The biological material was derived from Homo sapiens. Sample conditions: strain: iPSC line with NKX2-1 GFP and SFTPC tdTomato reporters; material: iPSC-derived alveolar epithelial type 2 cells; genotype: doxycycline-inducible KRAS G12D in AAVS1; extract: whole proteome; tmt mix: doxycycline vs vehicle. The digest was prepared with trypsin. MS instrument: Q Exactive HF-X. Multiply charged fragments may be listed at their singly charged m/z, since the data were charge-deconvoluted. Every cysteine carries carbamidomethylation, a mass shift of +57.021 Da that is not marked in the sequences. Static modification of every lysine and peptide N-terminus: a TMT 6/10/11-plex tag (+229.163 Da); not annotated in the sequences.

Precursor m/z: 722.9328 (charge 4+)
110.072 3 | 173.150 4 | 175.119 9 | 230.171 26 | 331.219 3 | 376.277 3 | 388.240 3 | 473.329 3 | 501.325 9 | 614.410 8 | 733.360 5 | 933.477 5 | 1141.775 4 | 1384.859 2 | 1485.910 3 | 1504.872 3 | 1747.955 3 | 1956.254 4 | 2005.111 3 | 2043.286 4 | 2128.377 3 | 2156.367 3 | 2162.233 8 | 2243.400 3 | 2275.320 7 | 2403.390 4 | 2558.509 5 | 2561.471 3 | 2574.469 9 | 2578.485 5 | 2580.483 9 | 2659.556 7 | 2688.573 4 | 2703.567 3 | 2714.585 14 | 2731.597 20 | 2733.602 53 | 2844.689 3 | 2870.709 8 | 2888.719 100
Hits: {"TGLIIGKGGETIKSISQQSGAR": "99%"}
PTMs: only the fixed ones; Chemical formula: C117[13C]12H225N32[15N]3O38; Mass error: -1.5 ppm; Bond coverage: 13 of 21; Protein match: Far upstream element-binding protein 1 (FUBP1, Q96AE4); Position in protein: 388-409; Organism: Homo sapiens
Assigned peaks:
110.072 3 [unknown] | 173.150 4 [unknown] | 175.119 9 [y1] | 230.171 26 [intact tag] | 331.219 3 [b1] | 376.277 3 [unknown] | 388.240 3 [b2] | 473.329 3 [a3] | 501.325 9 [b3] | 614.410 8 [b4] | 733.360 5 [y7] | 933.477 5 [y9] | 1141.775 4 [b7] | 1384.859 2 [b10] | 1485.910 3 [b11] | 1504.872 3 [y12] | 1747.955 3 [y15] | 1956.254 4 [b13] | 2005.111 3 [unknown] | 2043.286 4 [b14] | 2128.377 3 [a15] | 2156.367 3 [b15] | 2162.233 8 [y17] | 2243.400 3 [b16] | 2275.320 7 [y18] | 2403.390 4 [unknown] | 2558.509 5 [y21] | 2561.471 3 [unknown] | 2574.469 9 [unknown] | 2578.485 5 [unknown] | 2580.483 9 [unknown] | 2659.556 7 [unknown] | 2688.573 4 [unknown] | 2703.567 3 [unknown] | 2714.585 14 [unknown] | 2731.597 20 [unknown] | 2733.602 53 [unknown] | 2844.689 3 [unknown] | 2870.709 8 [unknown] | 2888.719 100 [p]